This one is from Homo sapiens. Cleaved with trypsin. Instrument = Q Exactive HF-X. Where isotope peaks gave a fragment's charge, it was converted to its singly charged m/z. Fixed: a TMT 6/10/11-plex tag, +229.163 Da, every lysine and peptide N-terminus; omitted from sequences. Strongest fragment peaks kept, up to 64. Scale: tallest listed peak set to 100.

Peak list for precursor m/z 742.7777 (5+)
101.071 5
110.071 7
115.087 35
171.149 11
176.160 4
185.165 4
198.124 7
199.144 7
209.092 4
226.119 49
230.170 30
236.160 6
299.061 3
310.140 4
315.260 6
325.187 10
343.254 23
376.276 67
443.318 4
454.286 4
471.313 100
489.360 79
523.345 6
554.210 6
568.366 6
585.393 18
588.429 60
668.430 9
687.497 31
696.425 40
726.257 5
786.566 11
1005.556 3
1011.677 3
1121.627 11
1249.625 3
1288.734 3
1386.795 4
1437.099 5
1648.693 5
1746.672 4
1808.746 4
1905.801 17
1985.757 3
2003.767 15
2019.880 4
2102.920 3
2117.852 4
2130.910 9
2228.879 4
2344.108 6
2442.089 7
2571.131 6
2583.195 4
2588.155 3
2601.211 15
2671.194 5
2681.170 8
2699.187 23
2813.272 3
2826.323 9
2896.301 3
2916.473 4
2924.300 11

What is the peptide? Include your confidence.
1) IQPQPPDEDGDHS(ph)DKEDEQPQVVVLK (prob. 0.99)

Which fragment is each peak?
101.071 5 Imm-Q
110.071 7 Imm-H
115.087 35 none
171.149 11 internal VV-28
176.160 4 none
185.165 4 none
198.124 7 internal QP-28
199.144 7 internal VV
209.092 4 none
226.119 49 internal QP
230.170 30 cleaved tag
236.160 6 none
299.061 3 none
310.140 4 internal PPD
315.260 6 a1
325.187 10 internal PQV
343.254 23 b1
376.276 67 y1
443.318 4 a2
454.286 4 b2-17
471.313 100 b2
489.360 79 y2
523.345 6 none
554.210 6 internal PPDED
568.366 6 b3
585.393 18 none
588.429 60 y3
668.430 9 a4
687.497 31 y4
696.425 40 b4
726.257 5 none
786.566 11 y5
1005.556 3 b7
1011.677 3 y7
1121.627 11 none
1249.625 3 b9
1288.734 3 none
1386.795 4 none
1437.099 5 none
1648.693 5 none
1746.672 4 none
1808.746 4 none
1905.801 17 none
1985.757 3 none
2003.767 15 none
2019.880 4 none
2102.920 3 none
2117.852 4 none
2130.910 9 none
2228.879 4 none
2344.108 6 b17-98
2442.089 7 b17
2571.131 6 b18
2583.195 4 none
2588.155 3 none
2601.211 15 b19-98
2671.194 5 a19
2681.170 8 b19-18
2699.187 23 b19
2813.272 3 none
2826.323 9 b21-98
2896.301 3 a21
2916.473 4 y22-98
2924.300 11 b21

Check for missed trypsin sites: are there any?
1 missed, following K15.

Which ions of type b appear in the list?
b1, b2, b3, b4, b7, b9, b17, b18, b19 and b21.

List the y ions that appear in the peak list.
y1, y2, y3, y4, y5 and y7.

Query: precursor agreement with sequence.
Against the calculated m/z of 742.7771, the error is +0.8 ppm.